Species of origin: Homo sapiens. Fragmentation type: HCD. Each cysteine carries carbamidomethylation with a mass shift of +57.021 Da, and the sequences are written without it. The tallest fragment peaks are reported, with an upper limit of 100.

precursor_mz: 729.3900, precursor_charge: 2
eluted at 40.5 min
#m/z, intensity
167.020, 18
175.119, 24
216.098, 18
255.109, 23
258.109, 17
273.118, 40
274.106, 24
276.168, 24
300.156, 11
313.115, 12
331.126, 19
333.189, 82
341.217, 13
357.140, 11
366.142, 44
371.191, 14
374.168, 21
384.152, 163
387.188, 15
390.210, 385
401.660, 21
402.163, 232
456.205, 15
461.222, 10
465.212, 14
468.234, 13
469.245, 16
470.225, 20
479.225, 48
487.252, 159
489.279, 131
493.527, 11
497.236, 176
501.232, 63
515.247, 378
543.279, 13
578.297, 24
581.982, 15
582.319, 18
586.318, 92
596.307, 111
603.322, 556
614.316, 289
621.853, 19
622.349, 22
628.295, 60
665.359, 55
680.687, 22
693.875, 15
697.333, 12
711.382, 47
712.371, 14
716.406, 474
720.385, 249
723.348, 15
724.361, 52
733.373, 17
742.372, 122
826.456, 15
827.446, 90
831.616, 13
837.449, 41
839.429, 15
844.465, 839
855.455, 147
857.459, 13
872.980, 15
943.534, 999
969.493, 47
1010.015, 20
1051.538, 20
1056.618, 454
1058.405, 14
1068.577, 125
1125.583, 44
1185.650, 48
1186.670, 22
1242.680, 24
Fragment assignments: 175.12 [y1+ +R], 276.17 [y2+ +T], 333.19 [y3+ +G], 390.21 [y4+ +G], 489.28 [y5+ +V], 603.32 [y6+ +N], 716.41 [y7+ +L], 844.47 [y8+ +Q], 943.53 [y9+ +V], 1056.62 [y10+ +I], 1185.65 [y11+ +E], 1242.68 [y12+ +G], 665.36 [y13++ +S], 693.88 [y14++ +G], 216.10 [b3+ +AGS], 273.12 [b4+ +G], 402.16 [b5+ +E], 515.25 [b6+ +I], 614.32 [b7+ +V], 742.37 [b8+ +Q], 855.46 [b9+ +L], 969.49 [b10+ +N], 1068.58 [b11+ +V], 1125.58 [b12+ +G], 826.46 [y8-H2O+], 827.45 [y8-NH3+], 255.11 [b4-H2O+], 384.15 [b5-H2O+], 497.24 [b6-H2O+], 596.31 [b7-H2O+], 724.36 [b8-H2O+], 837.45 [b9-H2O+], 1051.54 [b11-NH3+], 374.17 [a5+], 487.25 [a6+], 586.32 [a7+], 720.39 [precursor-H2O++], 274.11 [internal SGE], 300.16 [internal GEI], 331.13 [internal GSGE], 341.22 [internal IVQ], 387.19 [internal SGEI]
Ranking: {"AGSGEIVQLNVGGTR": "near certain"}
Error: +1.4 ppm | Source protein: BTB/POZ domain-containing protein KCTD3 (KCTD3, Q9Y597) | Observed mass: 1456.765 Da | Order taken from the database: none